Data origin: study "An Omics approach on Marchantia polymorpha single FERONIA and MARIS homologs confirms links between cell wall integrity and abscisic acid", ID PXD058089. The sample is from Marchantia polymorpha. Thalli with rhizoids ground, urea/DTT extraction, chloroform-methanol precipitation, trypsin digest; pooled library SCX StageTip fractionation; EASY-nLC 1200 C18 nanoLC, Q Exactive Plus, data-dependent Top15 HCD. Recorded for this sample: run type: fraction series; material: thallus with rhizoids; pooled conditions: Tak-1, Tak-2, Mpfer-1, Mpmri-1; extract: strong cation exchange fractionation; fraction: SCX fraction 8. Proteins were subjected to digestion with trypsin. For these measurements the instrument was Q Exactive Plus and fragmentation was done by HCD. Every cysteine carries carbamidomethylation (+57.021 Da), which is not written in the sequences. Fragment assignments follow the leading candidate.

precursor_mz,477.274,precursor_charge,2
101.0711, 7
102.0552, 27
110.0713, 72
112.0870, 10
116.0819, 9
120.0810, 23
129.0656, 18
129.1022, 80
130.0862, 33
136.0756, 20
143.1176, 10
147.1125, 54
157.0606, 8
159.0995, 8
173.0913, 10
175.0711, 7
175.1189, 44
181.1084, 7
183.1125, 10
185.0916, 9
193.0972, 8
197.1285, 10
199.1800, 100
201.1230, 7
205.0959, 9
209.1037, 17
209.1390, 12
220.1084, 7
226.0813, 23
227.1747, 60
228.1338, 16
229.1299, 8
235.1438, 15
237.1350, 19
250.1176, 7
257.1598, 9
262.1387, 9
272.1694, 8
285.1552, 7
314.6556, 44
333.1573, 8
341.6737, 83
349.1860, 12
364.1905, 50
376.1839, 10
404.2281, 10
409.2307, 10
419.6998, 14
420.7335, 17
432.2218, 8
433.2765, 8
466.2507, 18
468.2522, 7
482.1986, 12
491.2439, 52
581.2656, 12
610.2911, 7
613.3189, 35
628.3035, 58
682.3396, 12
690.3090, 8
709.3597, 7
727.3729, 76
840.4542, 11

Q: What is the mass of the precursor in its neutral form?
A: 952.533 Da, from (m/z − 1.00728) × 2.

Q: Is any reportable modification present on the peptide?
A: No modifications to list.

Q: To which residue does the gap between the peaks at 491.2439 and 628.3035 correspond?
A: Gap: 137.0596 | Match: histidine (H) | Residue mass: 137.0589

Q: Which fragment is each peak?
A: 147.1125 is y1, 262.1387 is y2, 491.2439 is y5, 628.3035 is y6, 314.6556 is y6(2+), 727.3729 is y7, 364.1905 is y7(2+), 840.4542 is y8, 420.7335 is y8(2+), 227.1747 is b2, 129.1022 is y1-H2O, 130.0862 is y1-NH3, 209.1037 is y4-NH3(2+), 610.2911 is y6-H2O, 709.3597 is y7-H2O, 199.1800 is a2, 101.0711 is internal-GA-CO, 129.0656 is internal-GA, 173.0913 is internal-AT, 209.1390 is internal-VH-CO, 237.1350 is internal-VH, 110.0713 is imm. H

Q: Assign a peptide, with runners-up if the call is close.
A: LIVHGATDK
Probability: 0.99
Next best: none close

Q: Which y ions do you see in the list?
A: y1, y2, y5, y6, y7 and y8.

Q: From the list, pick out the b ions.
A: b2.

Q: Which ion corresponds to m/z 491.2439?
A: Assignment for m/z 491.2439: y5, i.e. the last 5 residues (GATDK), charge 1+.

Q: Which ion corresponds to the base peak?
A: That's a2 at m/z 199.1800, in other words the first 2 residues (LI), charge 1+, minus CO.